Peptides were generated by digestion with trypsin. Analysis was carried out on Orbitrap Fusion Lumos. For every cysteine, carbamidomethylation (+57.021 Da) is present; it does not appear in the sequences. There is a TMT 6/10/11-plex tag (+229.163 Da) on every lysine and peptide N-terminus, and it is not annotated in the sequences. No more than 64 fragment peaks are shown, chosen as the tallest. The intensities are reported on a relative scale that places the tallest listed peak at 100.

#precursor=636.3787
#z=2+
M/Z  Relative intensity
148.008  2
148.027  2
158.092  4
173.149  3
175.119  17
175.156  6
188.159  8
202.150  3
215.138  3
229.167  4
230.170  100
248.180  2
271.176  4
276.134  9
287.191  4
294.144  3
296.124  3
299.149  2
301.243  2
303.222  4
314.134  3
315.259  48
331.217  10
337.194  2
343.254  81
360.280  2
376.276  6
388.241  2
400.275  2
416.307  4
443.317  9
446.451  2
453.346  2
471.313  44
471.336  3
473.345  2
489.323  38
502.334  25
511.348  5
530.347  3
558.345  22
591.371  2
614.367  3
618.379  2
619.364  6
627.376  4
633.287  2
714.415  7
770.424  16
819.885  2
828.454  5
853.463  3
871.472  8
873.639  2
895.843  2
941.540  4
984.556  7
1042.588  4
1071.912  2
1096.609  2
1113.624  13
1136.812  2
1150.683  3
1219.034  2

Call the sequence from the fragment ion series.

The precursor m/z of 636.3787 at charge 2+ translates to a neutral mass of 1270.743 Da.

The y-ion series, read from the C-terminus, with a start of 19.018 (water plus a proton):
y1 175.119: +156.101 = R
y(n) 502.334: +327.215 = unidentified residues
y(n) 714.415: +212.081 = possibly D + P
y(n) 828.454: +114.039 = N
y(n) 941.540: +113.086 = L/I
Going from the last y ion to the whole peptide (MH+): 330.21 = T with the terminal +229.16

b ladder (N-terminus first), start = proton (1.007):
b1 331.217: +330.210 = T with the terminal +229.16
b3 558.345: +227.128 = possibly A + R, or L/I + N, or Q + V
b5 770.424: +212.079 = possibly D + P
b6 871.472: +101.048 = T
b7 984.556: +113.084 = L/I
Step from the final b ion to the whole peptide (MH+ - H2O): 269.18 = possibly L/I + R

Across the two ladders, b 984.556 to the complement of y 175.119: 113.08 = L/I

Together the steps give TLN[212.079 Da]TLLR, with each open stretch written as its mass. L is written for L/I.

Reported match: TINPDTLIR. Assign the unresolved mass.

PD accounts for the 212.079 gap (calc. 212.080).
The peptide's calculated mass is 1270.745 Da.

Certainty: 99%
Labelled peaks:
mz,ion
158.09,y1-NH3
175.12,y1
230.17,whole tag
271.18,y2-NH3
296.12,PDT-H2O internal
303.22,a1
314.13,PDT internal
331.22,b1
416.31,a2
502.33,y4
530.35,a3
558.35,b3
627.38,precursor-H2O^2+
714.42,y6
770.42,b5
828.45,y7
853.46,b6-H2O
871.47,b6
941.54,y8
984.56,b7